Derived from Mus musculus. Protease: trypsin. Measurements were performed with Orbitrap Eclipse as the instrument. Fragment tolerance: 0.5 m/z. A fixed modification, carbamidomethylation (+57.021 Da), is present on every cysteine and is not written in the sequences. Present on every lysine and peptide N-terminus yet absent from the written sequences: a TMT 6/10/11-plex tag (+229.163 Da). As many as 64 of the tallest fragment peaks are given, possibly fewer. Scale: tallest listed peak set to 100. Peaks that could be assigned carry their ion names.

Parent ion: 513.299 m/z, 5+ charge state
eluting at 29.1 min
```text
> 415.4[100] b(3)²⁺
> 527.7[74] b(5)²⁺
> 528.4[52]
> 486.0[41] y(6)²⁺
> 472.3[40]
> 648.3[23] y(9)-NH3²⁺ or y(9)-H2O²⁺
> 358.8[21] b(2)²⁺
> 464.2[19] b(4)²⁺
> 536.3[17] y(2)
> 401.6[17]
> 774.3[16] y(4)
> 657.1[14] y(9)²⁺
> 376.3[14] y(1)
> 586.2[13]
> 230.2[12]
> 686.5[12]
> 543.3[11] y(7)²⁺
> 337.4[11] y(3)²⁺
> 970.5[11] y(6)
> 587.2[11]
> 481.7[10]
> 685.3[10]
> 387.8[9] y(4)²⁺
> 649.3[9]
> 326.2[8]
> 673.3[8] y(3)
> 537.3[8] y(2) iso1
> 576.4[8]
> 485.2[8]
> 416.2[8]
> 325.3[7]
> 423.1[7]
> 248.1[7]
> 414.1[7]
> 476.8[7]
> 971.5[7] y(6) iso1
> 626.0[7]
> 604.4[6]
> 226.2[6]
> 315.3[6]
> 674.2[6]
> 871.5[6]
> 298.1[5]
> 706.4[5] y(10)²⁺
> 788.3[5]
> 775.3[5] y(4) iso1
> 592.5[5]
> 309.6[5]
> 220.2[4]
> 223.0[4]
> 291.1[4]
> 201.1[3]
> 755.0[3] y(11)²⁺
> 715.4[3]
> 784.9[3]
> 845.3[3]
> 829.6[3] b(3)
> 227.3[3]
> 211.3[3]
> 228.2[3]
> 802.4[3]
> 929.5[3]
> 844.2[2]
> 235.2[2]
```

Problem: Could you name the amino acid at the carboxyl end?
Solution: Lysine [K].

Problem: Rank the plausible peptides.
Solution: EKLPQPVQVDPVTHCK
ID confidence: 99%
Not ruled out: none